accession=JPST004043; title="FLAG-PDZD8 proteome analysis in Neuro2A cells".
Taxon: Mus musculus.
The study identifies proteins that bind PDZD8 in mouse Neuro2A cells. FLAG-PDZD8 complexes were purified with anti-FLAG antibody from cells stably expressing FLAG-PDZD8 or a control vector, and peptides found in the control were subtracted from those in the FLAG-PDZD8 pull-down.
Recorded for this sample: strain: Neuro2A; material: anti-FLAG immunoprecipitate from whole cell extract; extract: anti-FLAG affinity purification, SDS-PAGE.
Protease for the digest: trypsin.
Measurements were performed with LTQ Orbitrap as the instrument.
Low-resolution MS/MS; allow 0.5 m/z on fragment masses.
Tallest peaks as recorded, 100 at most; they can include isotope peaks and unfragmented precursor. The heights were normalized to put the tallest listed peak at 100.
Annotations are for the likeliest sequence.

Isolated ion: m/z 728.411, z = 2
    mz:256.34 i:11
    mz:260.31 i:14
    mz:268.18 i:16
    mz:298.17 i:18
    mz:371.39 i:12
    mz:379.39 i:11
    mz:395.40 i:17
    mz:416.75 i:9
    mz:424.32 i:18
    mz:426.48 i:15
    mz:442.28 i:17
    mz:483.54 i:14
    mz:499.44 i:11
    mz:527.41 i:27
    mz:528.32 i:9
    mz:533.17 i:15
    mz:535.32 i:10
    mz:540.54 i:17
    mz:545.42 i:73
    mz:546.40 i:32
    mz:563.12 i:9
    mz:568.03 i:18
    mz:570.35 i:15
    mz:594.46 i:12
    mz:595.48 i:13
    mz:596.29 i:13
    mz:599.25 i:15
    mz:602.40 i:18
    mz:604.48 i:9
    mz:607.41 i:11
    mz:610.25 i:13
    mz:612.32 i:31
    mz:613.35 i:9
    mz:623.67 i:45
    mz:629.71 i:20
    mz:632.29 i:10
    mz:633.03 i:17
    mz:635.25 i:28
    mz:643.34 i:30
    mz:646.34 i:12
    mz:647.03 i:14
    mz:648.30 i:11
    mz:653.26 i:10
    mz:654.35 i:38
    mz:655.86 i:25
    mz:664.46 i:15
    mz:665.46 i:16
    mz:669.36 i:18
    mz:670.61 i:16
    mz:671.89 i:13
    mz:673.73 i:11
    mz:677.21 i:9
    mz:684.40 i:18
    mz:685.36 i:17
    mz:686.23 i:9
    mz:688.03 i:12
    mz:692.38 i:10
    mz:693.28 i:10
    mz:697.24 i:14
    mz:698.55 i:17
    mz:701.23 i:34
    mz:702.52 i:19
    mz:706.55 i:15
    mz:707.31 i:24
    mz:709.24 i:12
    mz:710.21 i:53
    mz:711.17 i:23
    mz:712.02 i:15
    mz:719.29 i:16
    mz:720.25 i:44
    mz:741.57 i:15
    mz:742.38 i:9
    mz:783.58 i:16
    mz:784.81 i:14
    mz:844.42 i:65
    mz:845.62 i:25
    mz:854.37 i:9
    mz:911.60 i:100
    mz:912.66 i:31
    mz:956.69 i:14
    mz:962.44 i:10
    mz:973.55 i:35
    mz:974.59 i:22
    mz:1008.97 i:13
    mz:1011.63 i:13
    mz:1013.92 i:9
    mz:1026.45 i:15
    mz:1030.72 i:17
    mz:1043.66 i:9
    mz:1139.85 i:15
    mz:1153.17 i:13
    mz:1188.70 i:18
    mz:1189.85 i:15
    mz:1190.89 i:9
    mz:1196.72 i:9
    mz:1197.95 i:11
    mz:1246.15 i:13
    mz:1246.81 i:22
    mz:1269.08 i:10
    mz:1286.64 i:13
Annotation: 260.31 (y2), 268.18 (b2), 545.42 (y5), 546.40 (y5 isotope), 612.32 (b5), 613.35 (b5 isotope), 669.36 (b6), 720.25 (prec-NH3++), 844.42 (y8), 845.62 (y8 isotope), 911.60 (b8), 912.66 (b8 isotope), 973.55 (y9), 974.59 (y9 isotope), 1188.70 (y11), 1189.85 (y11 isotope), 1196.72 (b11)
Sequence: [Carbamidomethyl]-LPSKEGNKPSTLK - 0.65